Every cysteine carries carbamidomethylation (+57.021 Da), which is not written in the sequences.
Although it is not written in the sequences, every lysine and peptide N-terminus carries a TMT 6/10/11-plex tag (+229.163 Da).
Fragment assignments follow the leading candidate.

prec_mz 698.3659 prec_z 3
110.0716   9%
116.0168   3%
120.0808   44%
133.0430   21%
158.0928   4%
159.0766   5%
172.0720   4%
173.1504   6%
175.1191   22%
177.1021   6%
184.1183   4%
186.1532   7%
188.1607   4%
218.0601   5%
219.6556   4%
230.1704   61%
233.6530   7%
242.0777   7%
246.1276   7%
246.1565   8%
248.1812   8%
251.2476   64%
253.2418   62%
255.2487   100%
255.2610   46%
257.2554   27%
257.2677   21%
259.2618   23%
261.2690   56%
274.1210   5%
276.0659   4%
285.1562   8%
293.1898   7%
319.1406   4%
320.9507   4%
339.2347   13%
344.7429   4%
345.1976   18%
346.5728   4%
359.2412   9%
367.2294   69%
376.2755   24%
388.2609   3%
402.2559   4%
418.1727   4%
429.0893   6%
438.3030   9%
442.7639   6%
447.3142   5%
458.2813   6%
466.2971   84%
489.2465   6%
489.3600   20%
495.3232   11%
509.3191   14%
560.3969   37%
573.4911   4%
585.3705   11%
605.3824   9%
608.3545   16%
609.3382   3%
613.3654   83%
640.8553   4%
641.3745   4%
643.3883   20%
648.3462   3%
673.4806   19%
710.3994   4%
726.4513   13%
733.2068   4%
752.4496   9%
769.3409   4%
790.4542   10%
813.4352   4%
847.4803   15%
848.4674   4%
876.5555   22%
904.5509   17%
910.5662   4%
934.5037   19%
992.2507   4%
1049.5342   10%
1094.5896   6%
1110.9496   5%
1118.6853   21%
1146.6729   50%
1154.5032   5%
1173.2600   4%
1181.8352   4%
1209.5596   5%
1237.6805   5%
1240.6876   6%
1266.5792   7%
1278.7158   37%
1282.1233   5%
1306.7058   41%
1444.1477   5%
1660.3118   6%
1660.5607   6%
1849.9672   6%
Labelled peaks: immonium H at 110.0716, immonium F at 120.0808, immonium C(cam) at 133.0430, y1-NH3+ at 158.0928, y1+ at 175.1191, b1++ at 184.1183, tag ion at 230.1704, b2++ at 233.6530, y2+ at 246.1565, int(GNL) at 285.1562, int(FGN) at 319.1406, a1+ at 339.2347, y3+ at 359.2412, b1+ at 367.2294, a2+ at 438.3030, b6++ at 442.7639, b2+ at 466.2971, a3+ at 585.3705, b3+ at 613.3654, y6+ at 643.3883, b4+ at 726.4513, y7+ at 790.4542, y8+ at 847.4803, y9+ at 934.5037, y10+ at 1049.5342, y11+ at 1209.5596, y12+ at 1266.5792
Possible identities:
  HVFITGCDSGFGNLLAR (99%)
Calculated monoisotopic mass: 2092.0727 Da
Backbone bonds with an ion: 14 of 16
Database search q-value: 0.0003
Precursor neutral mass: 2092.076 Da

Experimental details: Sample source (organism): Cyprinodon variegatus. Experimental condition: run type: fraction series; material: liver; sex: male; TMT mix: 5 ethinyl estradiol 100 ng/L pools and 5 solvent control (DMSO) pools; time: 7 days exposure. The digest was prepared with trypsin. The experiment used LTQ Orbitrap Elite as its mass spectrometer.